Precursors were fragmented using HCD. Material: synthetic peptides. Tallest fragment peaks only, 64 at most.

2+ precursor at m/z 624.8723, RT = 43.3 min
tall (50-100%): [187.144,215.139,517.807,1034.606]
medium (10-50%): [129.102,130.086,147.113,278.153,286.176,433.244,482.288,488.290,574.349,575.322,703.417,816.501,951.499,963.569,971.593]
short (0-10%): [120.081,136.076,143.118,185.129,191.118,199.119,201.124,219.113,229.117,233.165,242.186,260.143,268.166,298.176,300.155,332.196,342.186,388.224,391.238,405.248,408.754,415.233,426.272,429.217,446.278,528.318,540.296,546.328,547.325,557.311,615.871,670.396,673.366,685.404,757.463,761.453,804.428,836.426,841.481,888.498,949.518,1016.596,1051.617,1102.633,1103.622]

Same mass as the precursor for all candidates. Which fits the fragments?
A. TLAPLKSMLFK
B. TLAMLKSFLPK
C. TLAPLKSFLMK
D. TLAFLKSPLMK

TLAFLKSPLMK (D). Matched b and y fragment ions: 9 for A, 9 for B, 12 for C and 20 for D.

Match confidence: confident, 99%
Peaks accounted for:
- immonium F, 120.081
- y1-H2O, 129.102
- y1-NH3, 130.086
- y1, 147.113
- int LA, 185.129
- a2, 187.144
- int AF-CO, 191.118
- b2, 215.139
- int AF, 219.113
- int LK, 242.186
- y2-H2O, 260.143
- b3-H2O, 268.166
- y2, 278.153
- b3, 286.176
- int SPL, 298.176
- int LAF, 332.196
- int PLM, 342.186
- y3, 391.238
- a4, 405.248
- y7^2+, 408.754
- b4-H2O, 415.233
- int LKSP, 426.272
- int SPLM, 429.217
- b4, 433.244
- y8^2+, 482.288
- y4, 488.290
- y9^2+, 517.807
- b5-H2O, 528.318
- b5, 546.328
- y5-H2O, 557.311
- y10^2+, 574.349
- y5, 575.322
- precursor-H2O^2+, 615.871
- y6-H2O, 685.404
- y6, 703.417
- b7, 761.453
- y7, 816.501
- b8-NH3, 841.481
- y8, 963.569
- b9, 971.593
- y9-H2O, 1016.596
- y9, 1034.606
- b10, 1102.633